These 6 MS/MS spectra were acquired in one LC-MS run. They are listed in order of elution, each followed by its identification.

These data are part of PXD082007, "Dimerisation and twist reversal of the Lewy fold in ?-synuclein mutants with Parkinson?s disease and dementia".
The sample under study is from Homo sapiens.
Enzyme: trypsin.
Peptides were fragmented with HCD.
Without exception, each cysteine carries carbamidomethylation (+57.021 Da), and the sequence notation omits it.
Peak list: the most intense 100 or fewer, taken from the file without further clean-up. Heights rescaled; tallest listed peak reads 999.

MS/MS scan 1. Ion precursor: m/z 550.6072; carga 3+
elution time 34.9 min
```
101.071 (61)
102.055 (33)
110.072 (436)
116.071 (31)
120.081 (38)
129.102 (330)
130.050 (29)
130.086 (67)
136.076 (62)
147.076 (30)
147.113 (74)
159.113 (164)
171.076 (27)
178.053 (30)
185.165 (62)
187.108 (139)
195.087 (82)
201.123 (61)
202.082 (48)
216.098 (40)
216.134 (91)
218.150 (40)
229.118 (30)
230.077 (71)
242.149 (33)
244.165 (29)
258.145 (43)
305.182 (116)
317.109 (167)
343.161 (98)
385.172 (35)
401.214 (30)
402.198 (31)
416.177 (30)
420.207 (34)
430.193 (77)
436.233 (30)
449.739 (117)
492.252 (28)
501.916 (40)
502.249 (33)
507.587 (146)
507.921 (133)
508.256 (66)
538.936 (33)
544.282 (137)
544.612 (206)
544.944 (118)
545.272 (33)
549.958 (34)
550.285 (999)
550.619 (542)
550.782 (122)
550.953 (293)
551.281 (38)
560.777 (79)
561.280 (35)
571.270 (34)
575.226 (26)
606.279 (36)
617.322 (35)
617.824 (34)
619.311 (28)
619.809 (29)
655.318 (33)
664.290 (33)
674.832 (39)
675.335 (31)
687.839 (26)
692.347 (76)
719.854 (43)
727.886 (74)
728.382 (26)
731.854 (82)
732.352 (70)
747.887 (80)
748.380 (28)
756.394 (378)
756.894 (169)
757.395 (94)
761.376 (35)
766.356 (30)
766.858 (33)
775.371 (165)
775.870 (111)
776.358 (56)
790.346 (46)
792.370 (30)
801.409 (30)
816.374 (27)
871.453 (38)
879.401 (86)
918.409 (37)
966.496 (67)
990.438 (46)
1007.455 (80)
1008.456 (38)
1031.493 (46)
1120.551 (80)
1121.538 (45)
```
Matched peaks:
| m/z | ion |
|---|---|
| 218.15 | y2 +KA |
| 305.18 | y3 +S |
| 420.21 | y4 +D |
| 792.37 | y7 +KED |
| 879.40 | y8 +S |
| 1007.46 | y9 +Q |
| 1120.55 | y10 +I |
| 560.78 | y10++ |
| 617.32 | y11++ +I |
| 674.83 | y12++ +D |
| 731.85 | y13++ +N |
| 775.37 | y14++ +S |
| 187.11 | b2 +VS |
| 416.18 | b4 +ND |
| 201.12 | y2-NH3 |
| 402.20 | y4-H2O |
| 990.44 | y9-NH3 |
| 766.36 | y14-H2O++ |
| 766.86 | y14-NH3++ |
| 159.11 | a2 |
| 317.11 | int(SND) |
| 343.16 | int(NDI) |
| 430.19 | int(SNDI) |
| 101.07 | Q immonium |
| 102.06 | E immonium |
| 561.28 | y10++ isotope |
| 617.82 | y11++ isotope |
| 675.34 | y12++ isotope |
| 732.35 | y13++ isotope |
| 775.87 | y14++ isotope |
| 1008.46 | y9 isotope |
Sequence: VSNDIIQSKEDDSKA selected as M+1 (0.99)
Molecular formula: C67H113N19O29
Cleavages seen: 11 of 14
Order not fixed by the main ion series: K9-D11, K14-A15

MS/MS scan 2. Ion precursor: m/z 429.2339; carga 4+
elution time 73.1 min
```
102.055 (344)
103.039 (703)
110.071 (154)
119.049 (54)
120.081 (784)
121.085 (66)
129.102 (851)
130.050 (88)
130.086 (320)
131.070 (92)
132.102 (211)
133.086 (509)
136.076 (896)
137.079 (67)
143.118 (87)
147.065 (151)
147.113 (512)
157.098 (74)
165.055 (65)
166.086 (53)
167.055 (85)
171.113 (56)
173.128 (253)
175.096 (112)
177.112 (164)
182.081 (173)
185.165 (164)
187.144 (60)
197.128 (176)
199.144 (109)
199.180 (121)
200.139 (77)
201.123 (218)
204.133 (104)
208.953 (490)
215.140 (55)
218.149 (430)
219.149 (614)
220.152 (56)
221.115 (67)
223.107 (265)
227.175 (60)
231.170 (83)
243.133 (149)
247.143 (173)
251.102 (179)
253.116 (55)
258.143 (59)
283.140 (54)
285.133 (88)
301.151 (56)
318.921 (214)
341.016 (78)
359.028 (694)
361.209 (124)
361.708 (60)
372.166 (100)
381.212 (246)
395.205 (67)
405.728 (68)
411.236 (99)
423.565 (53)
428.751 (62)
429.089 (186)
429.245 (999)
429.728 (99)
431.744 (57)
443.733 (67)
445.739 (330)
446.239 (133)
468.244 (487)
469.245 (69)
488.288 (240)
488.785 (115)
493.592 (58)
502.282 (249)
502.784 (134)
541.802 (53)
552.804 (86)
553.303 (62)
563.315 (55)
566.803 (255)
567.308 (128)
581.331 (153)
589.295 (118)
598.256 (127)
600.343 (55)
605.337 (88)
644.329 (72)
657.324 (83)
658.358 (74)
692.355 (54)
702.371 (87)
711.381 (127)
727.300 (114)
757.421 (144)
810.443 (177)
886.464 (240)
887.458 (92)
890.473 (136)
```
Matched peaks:
| m/z | ion |
|---|---|
| 147.11 | y1 +K |
| 218.15 | y2 +A |
| 381.21 | y3 +Y |
| 468.24 | y4 +S |
| 581.33 | y5 +L |
| 247.14 | b2 +FV |
| 890.47 | b7 |
| 445.74 | b7++ |
| 502.28 | b8++ +I |
| 566.80 | b9++ +E |
| 129.10 | y1-H2O |
| 130.09 | y1-NH3 |
| 200.14 | y2-H2O |
| 201.12 | y2-NH3 |
| 563.32 | y5-H2O |
| 692.36 | y6-H2O |
| 219.15 | a2 |
| 102.06 | E immonium |
| 120.08 | F immonium |
| 136.08 | Y immonium |
| 121.09 | F immonium isotope |
| 137.08 | Y immonium isotope |
| 220.15 | a2 isotope |
| 446.24 | b7++ isotope |
| 469.25 | y4 isotope |
| 502.78 | b8++ isotope |
| 567.31 | b9++ isotope |
Sequence: FVKERTEIELSYAK selected as M+1 (0.99)
Molecular formula: C78H125N19O24
Cleavages seen: 8 of 13
Order not fixed by the main ion series: F1-V2, K3-E7

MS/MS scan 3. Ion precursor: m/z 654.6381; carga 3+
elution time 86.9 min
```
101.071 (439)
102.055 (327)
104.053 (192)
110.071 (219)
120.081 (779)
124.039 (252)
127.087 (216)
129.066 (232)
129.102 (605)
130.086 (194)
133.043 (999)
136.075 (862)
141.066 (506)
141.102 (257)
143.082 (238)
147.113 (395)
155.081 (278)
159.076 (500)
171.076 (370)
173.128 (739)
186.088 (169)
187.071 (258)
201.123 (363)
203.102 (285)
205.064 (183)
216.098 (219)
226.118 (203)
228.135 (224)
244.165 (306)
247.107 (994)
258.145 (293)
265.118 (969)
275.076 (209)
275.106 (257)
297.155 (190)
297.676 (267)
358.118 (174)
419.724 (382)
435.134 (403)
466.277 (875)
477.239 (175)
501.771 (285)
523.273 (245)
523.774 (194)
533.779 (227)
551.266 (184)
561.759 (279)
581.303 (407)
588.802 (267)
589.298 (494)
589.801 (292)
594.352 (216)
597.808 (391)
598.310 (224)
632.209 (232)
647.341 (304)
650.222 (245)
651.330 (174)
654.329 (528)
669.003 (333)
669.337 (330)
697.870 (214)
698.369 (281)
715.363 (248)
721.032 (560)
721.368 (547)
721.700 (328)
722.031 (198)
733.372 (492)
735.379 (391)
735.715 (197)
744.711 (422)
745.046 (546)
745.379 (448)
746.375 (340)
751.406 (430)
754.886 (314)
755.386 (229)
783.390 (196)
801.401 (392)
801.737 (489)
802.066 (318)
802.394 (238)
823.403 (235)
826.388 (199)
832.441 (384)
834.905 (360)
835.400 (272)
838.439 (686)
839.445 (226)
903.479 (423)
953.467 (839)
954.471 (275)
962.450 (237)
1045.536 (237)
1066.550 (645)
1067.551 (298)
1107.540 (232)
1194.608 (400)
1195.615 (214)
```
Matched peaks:
| m/z | ion |
|---|---|
| 147.11 | y1 +K |
| 466.28 | y3 +YR |
| 581.30 | y4 +D |
| 751.41 | y6 +GI |
| 838.44 | y7 +S |
| 419.72 | y7++ |
| 953.47 | y8 +D |
| 477.24 | y8++ |
| 1066.55 | y9 +L |
| 533.78 | y9++ |
| 1194.61 | y10 +Q |
| 597.81 | y10++ |
| 647.34 | y11++ +V |
| 697.87 | y12++ +T |
| 754.89 | y13++ +N |
| 834.91 | y14++ +C |
| 129.10 | y1-H2O |
| 130.09 | y1-NH3 |
| 588.80 | y10-H2O++ |
| 589.30 | y10-NH3++ |
| 826.39 | y14-NH3++ |
| 435.13 | b3-H2O |
| 650.22 | b5-H2O |
| 102.06 | a1 |
| 265.12 | a2 |
| 258.15 | int(SGI) |
| 101.07 | Q immonium |
| 133.04 | C(cam) immonium |
| 136.08 | Y immonium |
| 589.80 | y10-NH3++ isotope |
| 598.31 | y10++ isotope |
| 698.37 | y12++ isotope |
| 755.39 | y13++ isotope |
| 835.40 | y14++ isotope |
| 839.45 | y7 isotope |
| 954.47 | y8 isotope |
| 1067.55 | y9 isotope |
| 1195.62 | y10 isotope |
Sequence: EYCNTVQLDSGIDYRK selected as M+1 (0.99)
Molecular formula: C83H129N23O30S
Cleavages seen: 12 of 15
Order not fixed by the main ion series: E1-Y2, G11-I12, Y14-R15

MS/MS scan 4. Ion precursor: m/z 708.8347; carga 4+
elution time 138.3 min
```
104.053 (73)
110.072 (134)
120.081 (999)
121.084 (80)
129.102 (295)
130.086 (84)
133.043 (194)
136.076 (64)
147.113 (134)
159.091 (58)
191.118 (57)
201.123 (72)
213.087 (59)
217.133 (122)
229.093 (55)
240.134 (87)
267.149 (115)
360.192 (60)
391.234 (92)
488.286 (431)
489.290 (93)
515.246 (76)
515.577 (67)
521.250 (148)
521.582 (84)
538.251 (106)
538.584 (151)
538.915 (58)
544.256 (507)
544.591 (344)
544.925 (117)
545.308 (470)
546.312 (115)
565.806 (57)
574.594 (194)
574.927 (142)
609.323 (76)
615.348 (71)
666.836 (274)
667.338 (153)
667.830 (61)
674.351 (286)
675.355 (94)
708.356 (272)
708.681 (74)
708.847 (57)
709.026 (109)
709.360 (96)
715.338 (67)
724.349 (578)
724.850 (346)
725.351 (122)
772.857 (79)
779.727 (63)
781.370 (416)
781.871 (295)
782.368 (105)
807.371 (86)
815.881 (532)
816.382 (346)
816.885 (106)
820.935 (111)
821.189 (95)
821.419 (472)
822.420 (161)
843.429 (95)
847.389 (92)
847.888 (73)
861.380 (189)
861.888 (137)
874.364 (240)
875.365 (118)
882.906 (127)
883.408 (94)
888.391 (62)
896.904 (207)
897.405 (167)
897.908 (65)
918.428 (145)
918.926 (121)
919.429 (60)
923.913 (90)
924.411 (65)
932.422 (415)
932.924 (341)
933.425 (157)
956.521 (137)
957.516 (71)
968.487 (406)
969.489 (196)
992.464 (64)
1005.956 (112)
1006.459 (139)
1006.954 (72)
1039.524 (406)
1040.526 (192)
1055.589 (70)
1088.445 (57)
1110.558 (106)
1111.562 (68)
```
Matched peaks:
| m/z | ion |
|---|---|
| 147.11 | y1 +K |
| 391.23 | y3 +PF |
| 488.29 | y4 +P |
| 545.31 | y5 +G |
| 674.35 | y6 +E |
| 821.42 | y7 +F |
| 968.49 | y8 +F |
| 1039.52 | y9 +A |
| 1110.56 | y10 +A |
| 565.81 | b10++ |
| 609.32 | b11++ +S |
| 666.84 | b12++ +D |
| 724.35 | b13++ +D |
| 781.37 | b14++ +N |
| 521.25 | b14+++ |
| 861.38 | b15++ +C |
| 574.59 | b15+++ |
| 896.90 | b16++ +A |
| 932.42 | b17++ +A |
| 1005.96 | b18++ +F |
| 129.10 | y1-H2O |
| 130.09 | y1-NH3 |
| 715.34 | b13-H2O++ |
| 772.86 | b14-NH3++ |
| 888.39 | b16-NH3++ |
| 923.91 | b17-NH3++ |
| 120.08 | F immonium |
| 133.04 | C(cam) immonium |
| 136.08 | Y immonium |
| 121.08 | F immonium isotope |
| 489.29 | y4 isotope |
| 521.58 | b14+++ isotope |
| 546.31 | y5 isotope |
| 574.93 | b15+++ isotope |
| 667.34 | b12++ isotope |
| 675.36 | y6 isotope |
| 724.85 | b13++ isotope |
| 725.35 | b13++ 2nd isotope |
| 781.87 | b14++ isotope |
| 782.37 | b14++ 2nd isotope |
| 822.42 | y7 isotope |
| 861.89 | b15++ isotope |
| 897.41 | b16++ isotope |
| 897.91 | b16++ 2nd isotope |
| 924.41 | b17-NH3++ isotope |
| 932.92 | b17++ isotope |
| 933.43 | b17++ 2nd isotope |
| 969.49 | y8 isotope |
| 1006.46 | b18++ isotope |
| 1006.95 | b18++ 2nd isotope |
| 1040.53 | y9 isotope |
| 1111.56 | y10 isotope |
Sequence: QSRPYRLATGSDDNCAAFFEGPPFK selected as M+1 (0.99)
Molecular formula: C125H183N35O39S
Cleavages seen: 14 of 24
Order not fixed by the main ion series: Q1-G10, P23-F24

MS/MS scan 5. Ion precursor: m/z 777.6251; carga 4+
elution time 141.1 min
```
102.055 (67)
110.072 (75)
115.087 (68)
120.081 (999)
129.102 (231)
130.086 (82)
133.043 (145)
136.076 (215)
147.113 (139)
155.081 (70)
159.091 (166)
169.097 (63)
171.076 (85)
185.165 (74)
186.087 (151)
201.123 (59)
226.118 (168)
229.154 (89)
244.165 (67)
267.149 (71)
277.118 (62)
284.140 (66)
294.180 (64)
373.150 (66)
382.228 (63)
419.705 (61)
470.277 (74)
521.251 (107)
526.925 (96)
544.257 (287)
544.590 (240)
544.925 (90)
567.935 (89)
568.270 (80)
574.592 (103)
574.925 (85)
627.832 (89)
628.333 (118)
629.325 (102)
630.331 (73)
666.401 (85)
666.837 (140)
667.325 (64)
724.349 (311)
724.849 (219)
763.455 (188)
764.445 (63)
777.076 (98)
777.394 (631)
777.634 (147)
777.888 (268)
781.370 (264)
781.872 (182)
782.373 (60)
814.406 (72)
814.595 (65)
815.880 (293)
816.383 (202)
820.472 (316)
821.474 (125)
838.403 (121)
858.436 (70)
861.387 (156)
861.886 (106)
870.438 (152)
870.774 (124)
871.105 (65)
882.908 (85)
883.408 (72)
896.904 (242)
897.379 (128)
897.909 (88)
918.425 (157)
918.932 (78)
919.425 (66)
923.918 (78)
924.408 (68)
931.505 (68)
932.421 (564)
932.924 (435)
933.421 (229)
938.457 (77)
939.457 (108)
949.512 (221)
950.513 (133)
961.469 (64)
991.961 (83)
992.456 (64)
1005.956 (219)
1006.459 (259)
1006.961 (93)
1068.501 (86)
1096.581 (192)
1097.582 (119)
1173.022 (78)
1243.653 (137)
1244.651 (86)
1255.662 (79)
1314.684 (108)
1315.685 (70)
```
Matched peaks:
| m/z | ion |
|---|---|
| 147.11 | y1 +K |
| 294.18 | y2 +F |
| 666.40 | y5 +PFK |
| 763.46 | y6 +P |
| 382.23 | y6++ |
| 820.47 | y7 +G |
| 949.51 | y8 +E |
| 1096.58 | y9 +F |
| 1243.65 | y10 +F |
| 1314.68 | y11 +A |
| 666.84 | b12++ |
| 724.35 | b13++ +D |
| 781.37 | b14++ +N |
| 521.25 | b14+++ |
| 861.39 | b15++ +C |
| 574.59 | b15+++ |
| 896.90 | b16++ +A |
| 932.42 | b17++ +A |
| 1005.96 | b18++ +F |
| 129.10 | y1-H2O |
| 130.09 | y1-NH3 |
| 931.51 | y8-H2O |
| 923.92 | b17-NH3++ |
| 155.08 | int(GP) |
| 277.12 | int(FE) |
| 470.28 | int(PPFK) |
| 102.06 | E immonium |
| 120.08 | F immonium |
| 133.04 | C(cam) immonium |
| 136.08 | Y immonium |
| 574.93 | b15+++ isotope |
| 724.85 | b13++ isotope |
| 781.87 | b14++ isotope |
| 782.37 | b14++ 2nd isotope |
| 821.47 | y7 isotope |
| 861.89 | b15++ isotope |
| 932.92 | b17++ isotope |
| 933.42 | b17++ 2nd isotope |
| 950.51 | y8 isotope |
| 1006.46 | b18++ isotope |
| 1006.96 | b18++ 2nd isotope |
| 1097.58 | y9 isotope |
| 1244.65 | y10 isotope |
| 1315.69 | y11 isotope |
Sequence: QSRPYRLATGSDDNCAAFFEGPPFKFK selected as M+1 (0.99)
Molecular formula: C140H204N38O41S
Cleavages seen: 13 of 26
Order not fixed by the main ion series: Q1-D12, P23-K25

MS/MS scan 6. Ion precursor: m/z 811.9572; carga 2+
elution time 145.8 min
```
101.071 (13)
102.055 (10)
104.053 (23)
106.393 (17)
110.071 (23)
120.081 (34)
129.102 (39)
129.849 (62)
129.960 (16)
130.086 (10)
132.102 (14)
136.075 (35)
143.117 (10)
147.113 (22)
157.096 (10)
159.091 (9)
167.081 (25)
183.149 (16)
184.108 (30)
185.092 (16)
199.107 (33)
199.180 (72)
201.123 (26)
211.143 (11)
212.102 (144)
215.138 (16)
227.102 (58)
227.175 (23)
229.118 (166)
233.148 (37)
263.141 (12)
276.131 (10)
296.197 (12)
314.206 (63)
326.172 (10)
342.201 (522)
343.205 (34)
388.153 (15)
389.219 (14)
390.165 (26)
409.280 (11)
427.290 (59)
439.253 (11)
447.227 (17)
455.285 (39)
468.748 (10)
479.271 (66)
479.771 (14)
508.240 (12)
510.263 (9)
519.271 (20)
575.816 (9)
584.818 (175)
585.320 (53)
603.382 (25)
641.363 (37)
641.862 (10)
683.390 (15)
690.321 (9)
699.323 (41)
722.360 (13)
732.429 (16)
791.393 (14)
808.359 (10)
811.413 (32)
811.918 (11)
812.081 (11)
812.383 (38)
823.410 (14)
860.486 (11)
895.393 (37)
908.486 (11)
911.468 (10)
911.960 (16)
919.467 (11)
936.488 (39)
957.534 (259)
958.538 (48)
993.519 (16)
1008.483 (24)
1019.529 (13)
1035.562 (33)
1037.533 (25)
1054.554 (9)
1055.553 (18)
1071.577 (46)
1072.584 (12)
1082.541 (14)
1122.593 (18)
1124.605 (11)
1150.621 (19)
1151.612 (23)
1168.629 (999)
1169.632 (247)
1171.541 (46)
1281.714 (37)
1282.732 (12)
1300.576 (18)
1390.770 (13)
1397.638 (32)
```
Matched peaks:
| m/z | ion |
|---|---|
| 132.10 | y1 +L |
| 233.15 | y2 +T |
| 603.38 | y5 +RTL |
| 732.43 | y6 +E |
| 860.49 | y7 +Q |
| 957.53 | y8 +P |
| 479.27 | y8++ |
| 1071.58 | y9 +N |
| 1168.63 | y10 +P |
| 584.82 | y10++ |
| 1281.71 | y11 +I |
| 641.36 | y11++ |
| 229.12 | b2 +ID |
| 342.20 | b3 +I |
| 455.29 | b4 +I |
| 1390.77 | b12 |
| 215.14 | y2-H2O |
| 1054.55 | y9-NH3 |
| 1150.62 | y10-H2O |
| 1151.61 | y10-NH3 |
| 575.82 | y10-H2O++ |
| 201.12 | a2 |
| 314.21 | a3 |
| 427.29 | a4 |
| 183.15 | int(IP-CO) |
| 184.11 | int(PN-CO) |
| 199.18 | int(II-CO) |
| 211.14 | int(IP) |
| 212.10 | int(PN) |
| 227.18 | int(II) |
| 439.25 | int(DIIP) |
| 722.36 | int(PNPQER) |
| 101.07 | Q immonium |
| 102.06 | E immonium |
| 343.21 | b3 isotope |
| 479.77 | y8++ isotope |
| 585.32 | y10++ isotope |
| 641.86 | y11++ isotope |
| 958.54 | y8 isotope |
| 1072.58 | y9 isotope |
| 1169.63 | y10 isotope |
Sequence: IDIIPNPQERTLTL (0.99)
Molecular formula: C72H123N19O23
Precursor error: -2.5 ppm
Cleavages seen: 10 of 13
Order not fixed by the main ion series: I1-D2, R10-L12